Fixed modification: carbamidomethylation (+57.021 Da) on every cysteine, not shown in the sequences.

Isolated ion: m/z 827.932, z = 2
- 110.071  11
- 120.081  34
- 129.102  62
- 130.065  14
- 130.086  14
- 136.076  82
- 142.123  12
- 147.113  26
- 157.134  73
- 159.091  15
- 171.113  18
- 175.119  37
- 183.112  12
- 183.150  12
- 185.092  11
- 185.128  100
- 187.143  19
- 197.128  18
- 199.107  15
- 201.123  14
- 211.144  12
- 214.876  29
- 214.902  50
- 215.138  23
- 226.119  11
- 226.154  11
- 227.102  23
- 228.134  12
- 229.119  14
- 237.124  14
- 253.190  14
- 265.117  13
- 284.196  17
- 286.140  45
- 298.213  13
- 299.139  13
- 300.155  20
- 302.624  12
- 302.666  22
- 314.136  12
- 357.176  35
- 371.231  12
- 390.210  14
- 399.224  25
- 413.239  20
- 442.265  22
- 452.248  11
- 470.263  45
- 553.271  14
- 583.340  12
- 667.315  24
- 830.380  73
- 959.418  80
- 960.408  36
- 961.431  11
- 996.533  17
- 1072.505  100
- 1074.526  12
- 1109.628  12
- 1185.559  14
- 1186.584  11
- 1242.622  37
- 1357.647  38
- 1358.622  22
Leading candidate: IALDGLLEYNYNTR (confidence 0.99)
Mods: none; Backbone bonds with an ion: 11 of 13; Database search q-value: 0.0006; Source protein: Haloacid dehalogenase-like hydrolase family protein (LOC100846410, I1HRC4); Protein positions: 140-153
Peak annotations:
175.119: y(1)
390.210: y(3)
553.271: y(4)
667.315: y(5)
830.380: y(6)
959.418: y(7)
1072.505: y(8)
1242.622: y(10)
1357.647: y(11)
185.128: b(2)
298.213: b(3)
413.239: b(4)
470.263: b(5)
583.340: b(6)
452.248: b(5)-H2O
157.134: a(2)
442.265: a(5)
171.113: int. GL
201.123: int. LD-CO
229.119: int. LD
284.196: int. GLL
286.140: int. LDG
300.155: int. ALD
357.176: int. ALDG
399.224: int. LDGL
136.076: imm Y

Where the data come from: The sample was obtained from Brachypodium distachyon. Conditions of this sample: material: leaf; health: healthy; extract: co-immunoprecipitation eluate, in-gel trypsin digest. The peptides result from digestion with trypsin. Setup: Q Exactive HF, HCD.